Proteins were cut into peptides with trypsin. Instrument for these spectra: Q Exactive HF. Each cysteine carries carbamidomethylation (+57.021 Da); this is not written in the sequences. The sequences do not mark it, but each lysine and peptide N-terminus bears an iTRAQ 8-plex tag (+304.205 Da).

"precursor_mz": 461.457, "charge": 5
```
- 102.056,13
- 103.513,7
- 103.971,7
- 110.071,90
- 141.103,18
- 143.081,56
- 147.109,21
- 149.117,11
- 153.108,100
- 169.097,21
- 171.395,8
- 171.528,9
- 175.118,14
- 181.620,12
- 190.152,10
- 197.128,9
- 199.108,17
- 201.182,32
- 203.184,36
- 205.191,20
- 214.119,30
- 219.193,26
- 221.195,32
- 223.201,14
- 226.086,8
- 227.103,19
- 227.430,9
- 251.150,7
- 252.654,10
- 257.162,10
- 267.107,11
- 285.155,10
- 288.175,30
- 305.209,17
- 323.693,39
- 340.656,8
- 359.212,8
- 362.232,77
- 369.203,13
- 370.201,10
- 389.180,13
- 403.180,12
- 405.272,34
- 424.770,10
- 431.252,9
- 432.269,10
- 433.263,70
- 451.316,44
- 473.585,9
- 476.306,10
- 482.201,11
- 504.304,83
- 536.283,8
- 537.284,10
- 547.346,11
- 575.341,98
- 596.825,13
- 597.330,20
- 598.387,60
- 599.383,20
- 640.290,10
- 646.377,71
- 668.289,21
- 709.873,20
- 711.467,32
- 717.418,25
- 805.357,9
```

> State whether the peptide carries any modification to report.
No, none.

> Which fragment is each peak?
451.316 (y1 +K); 598.387 (y2 +F); 711.467 (y3 +L); 424.770 (y4^2 +H); 596.825 (y7^2 +TNE); 709.873 (y9^2 +PE); 473.585 (y9^3); 362.232 (b1 +G); 433.263 (b2 +A); 504.304 (b3 +A); 575.341 (b4 +A); 646.377 (b5 +A); 717.418 (b6 +A); 405.272 (a2); 476.306 (a3); 547.346 (a4); 143.081 (int(AA)); 169.097 (int(AP)); 199.108 (int(PE-CO)); 227.103 (int(PE)); 251.150 (int(HL)); 267.107 (int(EH)); 285.155 (int(AAAA)); 102.056 (imm. E); 110.071 (imm. H); 305.209 (tag ion)

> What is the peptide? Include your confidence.
GAAAAAAPPETNEHLFK [secure, 99%]

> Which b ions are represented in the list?
b1, b2, b3, b4, b5 and b6.

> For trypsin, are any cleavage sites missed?
No missed sites.

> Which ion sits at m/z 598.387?
m/z 598.387 is identified as y2, representing the last 2 residues (FK), charge 1+.